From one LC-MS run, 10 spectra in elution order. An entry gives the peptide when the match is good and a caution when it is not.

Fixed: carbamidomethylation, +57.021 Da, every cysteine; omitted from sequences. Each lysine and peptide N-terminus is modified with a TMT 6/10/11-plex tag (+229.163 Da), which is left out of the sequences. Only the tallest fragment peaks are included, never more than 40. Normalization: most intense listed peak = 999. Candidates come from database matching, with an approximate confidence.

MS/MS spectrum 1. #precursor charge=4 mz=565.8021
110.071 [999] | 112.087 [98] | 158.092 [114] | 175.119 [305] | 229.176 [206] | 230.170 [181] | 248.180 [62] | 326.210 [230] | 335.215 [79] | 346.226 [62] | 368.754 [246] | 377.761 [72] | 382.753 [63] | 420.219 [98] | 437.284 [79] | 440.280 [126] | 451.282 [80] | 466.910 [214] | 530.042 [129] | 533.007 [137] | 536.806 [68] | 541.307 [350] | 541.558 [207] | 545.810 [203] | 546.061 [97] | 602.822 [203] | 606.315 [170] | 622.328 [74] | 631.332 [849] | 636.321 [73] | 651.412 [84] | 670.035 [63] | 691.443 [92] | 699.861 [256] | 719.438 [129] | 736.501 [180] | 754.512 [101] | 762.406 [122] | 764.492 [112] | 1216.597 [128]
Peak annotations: none made
Candidate sequences: no reliable match
Neutral mass: 2259.179 Da

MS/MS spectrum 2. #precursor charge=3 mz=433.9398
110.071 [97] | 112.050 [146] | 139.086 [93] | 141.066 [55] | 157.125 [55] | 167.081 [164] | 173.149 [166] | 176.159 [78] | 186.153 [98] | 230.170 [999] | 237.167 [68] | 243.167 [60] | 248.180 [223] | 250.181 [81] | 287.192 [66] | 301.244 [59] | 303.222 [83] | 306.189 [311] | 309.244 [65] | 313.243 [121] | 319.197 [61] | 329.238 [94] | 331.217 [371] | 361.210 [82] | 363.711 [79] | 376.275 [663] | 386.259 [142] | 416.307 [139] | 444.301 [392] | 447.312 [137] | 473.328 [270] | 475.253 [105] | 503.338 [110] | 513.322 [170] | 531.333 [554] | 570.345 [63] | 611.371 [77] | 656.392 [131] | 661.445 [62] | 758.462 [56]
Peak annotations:
230.170 intact tag
237.167 y(2) 2+
287.192 b(1)
376.275 y(1)
473.328 y(2)
513.322 y(3)-NH3
758.462 y(5)
Candidate sequences: {"GLAALDGPK": "tentative, 45%"}
Neutral mass: 1298.798 Da

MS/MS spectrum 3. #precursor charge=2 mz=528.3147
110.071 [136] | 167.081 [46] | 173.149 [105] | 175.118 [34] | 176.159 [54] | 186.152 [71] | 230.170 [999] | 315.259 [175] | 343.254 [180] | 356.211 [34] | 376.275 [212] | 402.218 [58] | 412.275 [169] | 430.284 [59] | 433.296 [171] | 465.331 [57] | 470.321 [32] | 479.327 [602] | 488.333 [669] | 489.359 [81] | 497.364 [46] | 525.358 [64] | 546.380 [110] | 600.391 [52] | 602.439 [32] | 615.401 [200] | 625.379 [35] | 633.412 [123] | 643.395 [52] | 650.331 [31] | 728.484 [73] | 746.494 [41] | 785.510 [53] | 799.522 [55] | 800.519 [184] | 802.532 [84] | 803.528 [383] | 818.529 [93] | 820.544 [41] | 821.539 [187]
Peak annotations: none made
Candidate sequences: unidentified
Neutral mass: 1054.615 Da

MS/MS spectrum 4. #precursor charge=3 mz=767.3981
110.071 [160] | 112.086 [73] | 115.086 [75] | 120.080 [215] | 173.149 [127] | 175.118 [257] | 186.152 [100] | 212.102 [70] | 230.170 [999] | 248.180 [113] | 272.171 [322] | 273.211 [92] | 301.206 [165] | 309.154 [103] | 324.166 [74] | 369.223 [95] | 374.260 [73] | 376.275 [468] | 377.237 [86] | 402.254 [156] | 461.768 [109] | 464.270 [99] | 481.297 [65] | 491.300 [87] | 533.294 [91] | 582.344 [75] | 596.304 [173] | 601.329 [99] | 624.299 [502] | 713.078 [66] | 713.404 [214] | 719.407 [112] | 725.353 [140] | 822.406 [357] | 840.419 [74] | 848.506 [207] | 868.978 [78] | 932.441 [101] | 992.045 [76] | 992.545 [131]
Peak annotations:
112.086 imm. R-NH3
120.080 imm. F
230.170 intact tag
273.211 a(1)
301.206 b(1)
374.260 a(2)
376.275 y(1)
402.254 b(2)
481.297 b(3)-H2O
491.300 y(2)
582.344 b(4)-CH4SO
848.506 y(5)
Candidate sequences: {"ATPM(ox)PS(ph)RPSTTPFIDK": "doubtful, 30%", "ATPM(ox)PSRPSTT(ph)PFIDK": "doubtful, 30%", "ATPM(ox)PSRPS(ph)TTPFIDK": "doubtful, 5%", "ATPM(ox)PSRPST(ph)TPFIDK": "doubtful, 5%"}
The doubt is over which residue is modified.
Neutral mass: 2299.172 Da

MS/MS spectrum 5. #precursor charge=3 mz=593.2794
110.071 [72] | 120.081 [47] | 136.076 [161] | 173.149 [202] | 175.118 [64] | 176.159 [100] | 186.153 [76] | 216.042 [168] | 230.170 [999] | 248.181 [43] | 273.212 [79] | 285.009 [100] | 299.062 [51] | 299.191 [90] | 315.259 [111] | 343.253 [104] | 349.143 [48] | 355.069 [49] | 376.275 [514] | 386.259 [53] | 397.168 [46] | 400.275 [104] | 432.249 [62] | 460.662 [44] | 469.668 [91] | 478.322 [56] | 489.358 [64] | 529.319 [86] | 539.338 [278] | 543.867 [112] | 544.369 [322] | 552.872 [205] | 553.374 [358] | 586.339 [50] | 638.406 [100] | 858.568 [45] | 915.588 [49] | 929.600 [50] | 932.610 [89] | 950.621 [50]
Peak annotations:
136.076 imm. Y
216.042 imm. Y(ph)
230.170 intact tag
315.259 a(1)
343.253 b(1)
376.275 y(1)
400.275 b(2)
529.319 b(3)
539.338 y(2)
586.339 b(4)
638.406 y(3)
Candidate sequences: {"LGEGS(ph)Y(ph)GSVYK": "doubtful, 35%", "LGEGS(ph)YGS(ph)VYK": "doubtful, 30%", "LGEGSY(ph)GS(ph)VYK": "doubtful, 15%"}
The doubt is over which residue is modified.
Protein match: Serine/threonine-protein kinase 4 (STK4, Q13043)
Neutral mass: 1776.816 Da

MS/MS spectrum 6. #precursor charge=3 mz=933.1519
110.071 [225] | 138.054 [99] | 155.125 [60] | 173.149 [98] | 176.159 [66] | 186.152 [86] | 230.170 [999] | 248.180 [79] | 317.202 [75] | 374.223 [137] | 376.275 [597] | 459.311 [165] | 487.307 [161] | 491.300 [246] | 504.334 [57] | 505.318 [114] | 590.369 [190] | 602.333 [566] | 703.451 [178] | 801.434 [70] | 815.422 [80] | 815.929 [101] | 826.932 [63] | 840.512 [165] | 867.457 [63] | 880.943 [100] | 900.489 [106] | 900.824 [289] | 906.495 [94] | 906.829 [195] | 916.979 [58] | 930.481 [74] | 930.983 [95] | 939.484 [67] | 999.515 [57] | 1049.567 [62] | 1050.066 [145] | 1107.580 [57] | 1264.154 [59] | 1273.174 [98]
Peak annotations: none made
Candidate sequences: no confident match
Neutral mass: 2796.434 Da

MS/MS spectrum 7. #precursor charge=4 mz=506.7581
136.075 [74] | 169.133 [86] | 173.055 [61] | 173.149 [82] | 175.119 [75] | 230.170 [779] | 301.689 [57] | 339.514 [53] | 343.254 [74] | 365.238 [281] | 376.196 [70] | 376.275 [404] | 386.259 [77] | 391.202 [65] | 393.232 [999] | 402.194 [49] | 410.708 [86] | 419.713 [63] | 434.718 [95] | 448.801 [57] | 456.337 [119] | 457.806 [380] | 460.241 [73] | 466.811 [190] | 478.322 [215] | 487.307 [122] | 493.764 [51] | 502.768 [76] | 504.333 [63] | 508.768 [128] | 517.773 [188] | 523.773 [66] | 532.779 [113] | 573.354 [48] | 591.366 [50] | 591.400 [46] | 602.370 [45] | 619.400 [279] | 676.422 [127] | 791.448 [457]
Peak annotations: none made
Candidate sequences: unassigned
Neutral mass: 2023.003 Da

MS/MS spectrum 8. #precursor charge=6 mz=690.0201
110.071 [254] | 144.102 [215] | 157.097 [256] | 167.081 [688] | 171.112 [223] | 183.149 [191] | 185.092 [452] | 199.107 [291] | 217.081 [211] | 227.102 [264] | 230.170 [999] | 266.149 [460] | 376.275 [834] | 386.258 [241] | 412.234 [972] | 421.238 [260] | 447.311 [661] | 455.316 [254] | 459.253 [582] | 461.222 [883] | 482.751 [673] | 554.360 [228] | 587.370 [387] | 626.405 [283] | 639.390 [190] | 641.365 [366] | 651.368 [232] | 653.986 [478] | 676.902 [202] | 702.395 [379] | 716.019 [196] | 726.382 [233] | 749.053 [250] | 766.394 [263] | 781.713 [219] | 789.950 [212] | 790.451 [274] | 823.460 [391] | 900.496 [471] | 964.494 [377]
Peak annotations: none made
Candidate sequences: no confident match
Neutral mass: 4134.077 Da

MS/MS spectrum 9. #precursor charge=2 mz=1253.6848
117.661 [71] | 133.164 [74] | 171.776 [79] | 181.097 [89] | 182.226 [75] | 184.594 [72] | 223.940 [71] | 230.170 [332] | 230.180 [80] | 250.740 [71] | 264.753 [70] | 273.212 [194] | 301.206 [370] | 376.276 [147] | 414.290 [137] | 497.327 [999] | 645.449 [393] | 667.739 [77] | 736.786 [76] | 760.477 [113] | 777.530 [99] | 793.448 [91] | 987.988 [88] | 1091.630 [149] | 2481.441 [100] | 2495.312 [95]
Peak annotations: none made
Candidate sequences: unassigned
Neutral mass: 2505.355 Da

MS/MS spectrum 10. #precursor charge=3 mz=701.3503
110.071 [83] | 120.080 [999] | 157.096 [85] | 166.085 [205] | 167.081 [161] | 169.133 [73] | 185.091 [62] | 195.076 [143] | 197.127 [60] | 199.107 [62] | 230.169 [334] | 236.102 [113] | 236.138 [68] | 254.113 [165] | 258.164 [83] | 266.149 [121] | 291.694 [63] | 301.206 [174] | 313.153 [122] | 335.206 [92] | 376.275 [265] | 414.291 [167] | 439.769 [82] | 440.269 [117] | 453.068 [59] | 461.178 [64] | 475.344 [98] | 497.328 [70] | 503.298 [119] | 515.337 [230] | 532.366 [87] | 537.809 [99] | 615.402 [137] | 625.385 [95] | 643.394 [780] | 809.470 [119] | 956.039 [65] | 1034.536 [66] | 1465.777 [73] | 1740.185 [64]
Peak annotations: none made
Candidate sequences: not identified
Neutral mass: 2101.029 Da

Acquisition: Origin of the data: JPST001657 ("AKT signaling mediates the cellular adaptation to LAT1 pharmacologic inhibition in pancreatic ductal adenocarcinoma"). Species sampled: Homo sapiens. Protease used: trypsin. Mass spectrometer used: Q Exactive.